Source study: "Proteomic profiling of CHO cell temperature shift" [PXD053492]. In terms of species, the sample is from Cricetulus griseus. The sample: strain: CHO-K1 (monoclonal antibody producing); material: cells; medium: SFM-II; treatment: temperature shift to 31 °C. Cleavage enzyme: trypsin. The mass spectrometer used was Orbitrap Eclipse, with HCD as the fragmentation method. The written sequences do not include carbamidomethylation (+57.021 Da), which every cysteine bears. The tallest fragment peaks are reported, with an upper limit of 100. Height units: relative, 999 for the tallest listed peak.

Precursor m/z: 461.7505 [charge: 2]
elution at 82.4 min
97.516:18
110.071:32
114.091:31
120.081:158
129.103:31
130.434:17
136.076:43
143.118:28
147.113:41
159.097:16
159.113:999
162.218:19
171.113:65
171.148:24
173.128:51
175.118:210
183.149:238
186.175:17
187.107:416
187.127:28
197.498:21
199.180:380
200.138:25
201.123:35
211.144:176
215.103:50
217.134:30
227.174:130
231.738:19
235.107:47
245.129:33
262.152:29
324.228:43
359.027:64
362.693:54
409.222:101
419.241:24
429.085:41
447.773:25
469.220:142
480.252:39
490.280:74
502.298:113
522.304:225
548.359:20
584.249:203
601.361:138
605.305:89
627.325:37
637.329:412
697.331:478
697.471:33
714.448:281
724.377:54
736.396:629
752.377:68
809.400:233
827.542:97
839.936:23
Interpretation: SVVDLFSR
Certainty: 99%
PTMs: none | Molecular formula: C41H67N11O13 | Theoretical neutral mass: 921.4920 Da | Explained intensity: 46% | Bonds covered: 6 of 7 | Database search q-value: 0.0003 | Taxon: Cricetulus griseus | Precursor neutral mass: 921.486 Da
Marked peaks:
imm(F): 120.081
a2: 159.113
y1: 175.118
b2: 187.107
internal-VD: 215.103
internal-FS: 235.107
y2-17: 245.129
y2: 262.152
y3: 409.222
y4: 522.304
y5: 637.329
y6: 736.396
Likely interfering peptide: IGFDAIMR (2+), giving b2 171.113, y3 419.241, y4 490.280, y5 605.305, y6 752.377, y7 809.400